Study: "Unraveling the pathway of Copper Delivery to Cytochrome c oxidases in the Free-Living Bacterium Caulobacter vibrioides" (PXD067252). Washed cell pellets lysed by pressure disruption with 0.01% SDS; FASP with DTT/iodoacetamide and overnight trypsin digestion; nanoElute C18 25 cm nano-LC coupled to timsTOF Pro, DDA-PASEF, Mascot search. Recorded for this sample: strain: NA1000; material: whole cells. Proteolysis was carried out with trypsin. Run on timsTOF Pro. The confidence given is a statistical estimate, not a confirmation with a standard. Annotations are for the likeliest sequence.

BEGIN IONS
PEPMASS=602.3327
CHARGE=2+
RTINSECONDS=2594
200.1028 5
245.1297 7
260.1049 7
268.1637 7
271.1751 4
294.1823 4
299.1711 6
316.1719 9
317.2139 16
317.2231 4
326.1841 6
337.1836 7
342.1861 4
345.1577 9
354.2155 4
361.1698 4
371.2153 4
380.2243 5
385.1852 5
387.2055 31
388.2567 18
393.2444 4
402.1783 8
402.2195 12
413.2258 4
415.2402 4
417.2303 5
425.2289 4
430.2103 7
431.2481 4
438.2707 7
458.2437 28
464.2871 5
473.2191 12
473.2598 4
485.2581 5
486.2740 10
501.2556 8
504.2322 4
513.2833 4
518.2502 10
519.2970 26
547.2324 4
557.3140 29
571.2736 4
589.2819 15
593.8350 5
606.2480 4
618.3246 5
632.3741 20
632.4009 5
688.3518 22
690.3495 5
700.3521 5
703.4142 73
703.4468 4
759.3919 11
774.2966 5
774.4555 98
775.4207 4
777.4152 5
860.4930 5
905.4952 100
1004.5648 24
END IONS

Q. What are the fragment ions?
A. y3 317.2139 | y4 388.2567 | y5 519.2970 | y6 632.3741 | y7 703.4142 | y8 774.4555 | y9 905.4952 | y10 1004.5648 | b3 200.1028 | b4 299.1711 | b5 430.2103 | b6 501.2556 | a4 271.1751 | a5 402.2195 | internal LM 245.1297 | internal MAAL 387.2055 | internal LMAV 415.2402

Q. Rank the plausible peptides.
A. GAAVMAALMAVAK
Estimated probability: 99%